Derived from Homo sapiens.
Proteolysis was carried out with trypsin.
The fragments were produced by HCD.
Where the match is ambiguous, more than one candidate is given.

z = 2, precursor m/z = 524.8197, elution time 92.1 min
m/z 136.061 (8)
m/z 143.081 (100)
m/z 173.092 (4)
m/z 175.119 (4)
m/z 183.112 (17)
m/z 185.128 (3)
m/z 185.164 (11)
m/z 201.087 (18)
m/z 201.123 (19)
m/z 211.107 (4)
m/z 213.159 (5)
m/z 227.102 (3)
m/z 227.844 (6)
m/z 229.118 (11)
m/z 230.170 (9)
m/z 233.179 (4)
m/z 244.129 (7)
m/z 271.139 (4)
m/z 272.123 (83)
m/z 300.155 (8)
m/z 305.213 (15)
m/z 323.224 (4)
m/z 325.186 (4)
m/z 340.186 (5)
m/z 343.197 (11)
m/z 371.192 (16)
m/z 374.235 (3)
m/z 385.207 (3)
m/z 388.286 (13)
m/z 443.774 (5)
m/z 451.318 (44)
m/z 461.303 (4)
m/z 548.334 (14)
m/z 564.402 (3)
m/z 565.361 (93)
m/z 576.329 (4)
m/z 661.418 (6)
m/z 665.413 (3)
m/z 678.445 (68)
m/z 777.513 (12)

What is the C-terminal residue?
K (lysine).

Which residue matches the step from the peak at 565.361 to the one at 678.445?
The step is 113.084; leucine or isoleucine (L/I) has residue mass 113.084 and matches it.

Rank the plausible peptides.
* AAEVLNK[+304.2071]	98%

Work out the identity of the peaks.
| m/z | ion |
|---|---|
| 143.081 | b(2) |
| 565.361 | y(2) |
| 272.123 | b(3) |
| 678.445 | y(3) |
| 451.318 | y(1) |
| 201.123 | EV-28 internal |
| 201.087 | AE internal |
| 371.192 | b(4) |
| 305.213 | whole tag |
| 548.334 | y(2)-17 |
| 777.513 | y(4) |
| 185.164 | VL-28 internal |
| 229.118 | EV internal |
| 343.197 | a(4) |
| 300.155 | AEV internal |
| 244.129 | a(3) |
| 661.418 | y(3)-17 |
| 213.159 | VL internal |
| 173.092 | AE-28 internal |
| 211.107 | EV-18 internal |

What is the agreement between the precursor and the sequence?
-0.1 ppm, based on a calculated m/z of 524.8197.